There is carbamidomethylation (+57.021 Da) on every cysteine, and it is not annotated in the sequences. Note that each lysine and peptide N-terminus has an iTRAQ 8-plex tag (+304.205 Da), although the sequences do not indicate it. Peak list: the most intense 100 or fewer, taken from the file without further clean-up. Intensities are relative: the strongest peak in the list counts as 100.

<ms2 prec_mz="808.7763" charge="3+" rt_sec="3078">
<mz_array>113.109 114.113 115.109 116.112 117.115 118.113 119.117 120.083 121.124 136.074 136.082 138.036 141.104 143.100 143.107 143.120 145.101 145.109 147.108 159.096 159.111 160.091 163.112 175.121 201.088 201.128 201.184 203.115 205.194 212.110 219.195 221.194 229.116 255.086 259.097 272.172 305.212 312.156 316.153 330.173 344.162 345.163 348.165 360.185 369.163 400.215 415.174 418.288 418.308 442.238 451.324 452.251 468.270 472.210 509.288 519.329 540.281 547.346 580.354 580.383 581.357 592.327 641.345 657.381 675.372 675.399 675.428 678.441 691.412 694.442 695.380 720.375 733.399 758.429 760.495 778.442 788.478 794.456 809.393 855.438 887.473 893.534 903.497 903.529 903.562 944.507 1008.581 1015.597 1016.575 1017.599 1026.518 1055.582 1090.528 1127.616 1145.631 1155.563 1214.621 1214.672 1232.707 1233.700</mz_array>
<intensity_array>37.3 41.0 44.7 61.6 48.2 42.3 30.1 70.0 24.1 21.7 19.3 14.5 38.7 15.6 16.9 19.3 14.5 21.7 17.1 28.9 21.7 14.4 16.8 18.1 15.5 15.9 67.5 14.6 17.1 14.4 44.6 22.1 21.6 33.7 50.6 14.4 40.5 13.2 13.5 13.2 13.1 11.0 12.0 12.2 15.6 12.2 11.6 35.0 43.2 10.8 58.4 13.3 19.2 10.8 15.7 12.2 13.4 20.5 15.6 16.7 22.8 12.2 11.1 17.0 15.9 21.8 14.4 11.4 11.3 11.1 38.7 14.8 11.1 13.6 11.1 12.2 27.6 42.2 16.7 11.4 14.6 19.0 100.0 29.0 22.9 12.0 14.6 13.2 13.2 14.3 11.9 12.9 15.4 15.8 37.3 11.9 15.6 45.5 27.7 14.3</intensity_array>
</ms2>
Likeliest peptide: LEQLDLESVEAVVDEK (confidence 90%)
Modifications: only the fixed ones
Chemical formula: C92[13C]14H178N24[15N]2O37
Share of listed intensity explained: 37%
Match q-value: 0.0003
Protein's organism: Arachis hypogaea
Neutral mass: 2423.307 Da
Stretches of unproven order: S8-A11
What each peak is: {"451.324": "y1", "580.354": "y2", "695.380": "y3", "794.456": "y4", "893.534": "y5", "418.288": "b1", "547.346": "b2", "675.399": "b3", "788.478": "b4", "903.497": "b5", "1016.575": "b6", "1145.631": "b7", "657.381": "b3-H2O", "1127.616": "b7-H2O", "1214.672": "b8-H2O", "305.212": "cleaved tag", "113.109": "reporter", "114.113": "reporter", "115.109": "reporter", "116.112": "reporter", "117.115": "reporter", "118.113": "reporter", "119.117": "reporter"}

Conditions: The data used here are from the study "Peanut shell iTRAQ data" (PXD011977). The biological source of the sample is Arachis hypogaea. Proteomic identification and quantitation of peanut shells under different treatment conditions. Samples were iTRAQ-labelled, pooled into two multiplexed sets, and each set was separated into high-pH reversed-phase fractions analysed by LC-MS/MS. Sample details: run type: fraction series; material: shell; extract: high-pH reversed-phase peptide fraction; itraq channels: mixed treatment conditions. Cleaved with trypsin. These spectra were measured on TripleTOF 5600.